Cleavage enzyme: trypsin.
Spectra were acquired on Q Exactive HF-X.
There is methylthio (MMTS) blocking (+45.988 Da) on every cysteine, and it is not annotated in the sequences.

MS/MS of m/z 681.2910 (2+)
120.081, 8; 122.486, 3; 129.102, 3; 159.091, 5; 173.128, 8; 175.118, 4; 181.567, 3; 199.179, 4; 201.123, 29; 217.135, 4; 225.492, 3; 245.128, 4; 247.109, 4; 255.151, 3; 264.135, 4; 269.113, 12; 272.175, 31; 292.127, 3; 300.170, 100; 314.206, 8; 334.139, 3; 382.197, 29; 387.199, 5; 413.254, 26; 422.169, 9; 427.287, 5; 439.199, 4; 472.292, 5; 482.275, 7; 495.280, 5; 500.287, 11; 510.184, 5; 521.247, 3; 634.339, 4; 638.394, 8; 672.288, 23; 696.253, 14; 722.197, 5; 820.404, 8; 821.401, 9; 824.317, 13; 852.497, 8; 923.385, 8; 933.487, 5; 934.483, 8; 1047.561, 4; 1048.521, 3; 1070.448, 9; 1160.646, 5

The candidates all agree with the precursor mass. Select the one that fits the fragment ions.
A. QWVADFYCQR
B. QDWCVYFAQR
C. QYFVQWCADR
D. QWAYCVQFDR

C, i.e. QYFVQWCADR.

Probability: 0.99
Fragment ions:
  672.288 precursor-H2O²⁺
  696.253 y5
  824.317 y6
  422.169 b3-NH3
  1070.448 y8
  923.385 y7
  120.081 imm F
  510.184 y4
  159.091 imm W
  175.118 y1
  439.199 b3
  264.135 a2
  292.127 b2
  521.247 b4-NH3